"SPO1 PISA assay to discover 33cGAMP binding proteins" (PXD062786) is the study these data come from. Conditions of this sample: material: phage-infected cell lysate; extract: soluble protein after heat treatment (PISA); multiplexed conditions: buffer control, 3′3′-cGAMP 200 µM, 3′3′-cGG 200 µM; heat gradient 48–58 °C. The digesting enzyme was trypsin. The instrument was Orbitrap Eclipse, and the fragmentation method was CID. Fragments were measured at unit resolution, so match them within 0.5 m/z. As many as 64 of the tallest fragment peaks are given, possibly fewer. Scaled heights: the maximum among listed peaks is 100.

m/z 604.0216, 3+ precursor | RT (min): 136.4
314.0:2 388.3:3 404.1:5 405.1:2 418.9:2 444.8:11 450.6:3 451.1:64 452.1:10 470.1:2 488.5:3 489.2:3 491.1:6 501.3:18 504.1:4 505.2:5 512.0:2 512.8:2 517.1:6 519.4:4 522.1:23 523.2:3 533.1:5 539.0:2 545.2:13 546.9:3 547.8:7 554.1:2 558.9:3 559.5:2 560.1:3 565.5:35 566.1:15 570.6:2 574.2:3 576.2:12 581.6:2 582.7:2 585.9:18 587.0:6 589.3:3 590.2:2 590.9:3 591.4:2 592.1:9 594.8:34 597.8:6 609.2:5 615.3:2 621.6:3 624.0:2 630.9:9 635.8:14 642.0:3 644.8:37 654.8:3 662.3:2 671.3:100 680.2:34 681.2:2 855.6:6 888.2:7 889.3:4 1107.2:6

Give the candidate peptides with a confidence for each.
(+304.21)-GIAQDVLEASAK(+304.21), 0.99

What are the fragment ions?
m/z 671.3: b11-H2O^2+
m/z 451.1: y1
m/z 644.8: b10^2+
m/z 565.5: b8^2+
m/z 680.2: y4
m/z 522.1: y2
m/z 501.3: b7^2+
m/z 635.8: b10-H2O^2+
m/z 444.8: b6^2+
m/z 452.1: y1 M+1
m/z 592.1: y3-NH3 or b9-H2O^2+
m/z 888.2: b6
m/z 609.2: y3
m/z 505.2: y2-NH3
m/z 504.1: y2-H2O
m/z 889.3: b6 M+1
m/z 523.2: y2 M+1
m/z 681.2: y4 M+1
m/z 662.3: y4-H2O

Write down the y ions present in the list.
y1, y2, y3 and y4.

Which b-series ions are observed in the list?
b6, b7, b8 and b10.

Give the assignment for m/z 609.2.
Assignment for m/z 609.2: y3, i.e. the last 3 residues (SAK), charge 1+.